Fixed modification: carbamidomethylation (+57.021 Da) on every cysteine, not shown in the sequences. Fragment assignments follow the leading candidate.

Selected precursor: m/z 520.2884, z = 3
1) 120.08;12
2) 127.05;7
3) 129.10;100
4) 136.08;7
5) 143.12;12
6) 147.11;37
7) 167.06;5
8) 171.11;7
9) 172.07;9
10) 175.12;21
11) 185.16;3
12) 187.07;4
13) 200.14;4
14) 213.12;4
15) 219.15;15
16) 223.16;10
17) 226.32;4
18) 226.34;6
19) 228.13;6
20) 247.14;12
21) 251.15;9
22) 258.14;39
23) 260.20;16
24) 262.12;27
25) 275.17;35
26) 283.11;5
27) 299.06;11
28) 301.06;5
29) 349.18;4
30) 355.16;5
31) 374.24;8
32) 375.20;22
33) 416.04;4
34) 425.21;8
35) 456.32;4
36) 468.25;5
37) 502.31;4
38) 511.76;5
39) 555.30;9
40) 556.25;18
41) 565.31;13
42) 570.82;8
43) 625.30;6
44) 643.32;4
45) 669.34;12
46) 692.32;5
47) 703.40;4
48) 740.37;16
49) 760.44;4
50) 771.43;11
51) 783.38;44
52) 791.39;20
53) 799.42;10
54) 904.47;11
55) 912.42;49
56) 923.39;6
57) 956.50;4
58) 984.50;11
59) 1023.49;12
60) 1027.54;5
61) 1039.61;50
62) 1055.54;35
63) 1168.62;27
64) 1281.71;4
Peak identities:
  147.11 y1 +K
  760.44 y7
  799.42 b6
  984.50 b8 +NA
  1055.54 b9 +A
  1168.62 b10 +I
  1281.71 b11 +I
  129.10 y1-H2O
  771.43 a6
  956.50 a8
  1027.54 a9
  120.08 immonium F
Proposed peptide: FRKETHNAAIIMK (99%)
PTMs: none
Calculated monoisotopic mass: 1557.8450 Da
Matched intensity: 29%
Source protein: Glia maturation factor beta (Gmfb, Q63228)
Location: 23-35
Neutral mass: 1557.843 Da
Residues whose order the peaks leave open: F1-H6, N7-A8
Another precursor seems to contribute: KENLMYSR (2+, m/z 520.77): y1 175.12, b2 258.14, y3 425.21, y4 556.25, y5 669.34, y6 783.38, y7 912.42

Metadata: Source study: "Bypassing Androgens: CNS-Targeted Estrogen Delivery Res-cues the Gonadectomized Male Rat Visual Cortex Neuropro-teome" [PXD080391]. The biological material was derived from Rattus norvegicus. The study asks how androgen deprivation by orchiectomy changes the visual cortex proteome of male Brown Norway rats. It also tests whether brain-targeted estradiol delivery from DHED prodrug eye drops reverses these changes. The discovery comparison is intact (naive) versus orchiectomized rats, n=5 each; a second set compares orchiectomized rats given DHED or vehicle eye drops for 21 days. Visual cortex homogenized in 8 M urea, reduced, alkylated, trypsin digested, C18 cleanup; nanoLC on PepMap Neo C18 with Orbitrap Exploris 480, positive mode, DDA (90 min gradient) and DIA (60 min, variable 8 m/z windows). Sample conditions: strain: Brown Norway; material: visual cortex. The digest was prepared with trypsin. Instrument used: Orbitrap Exploris 480.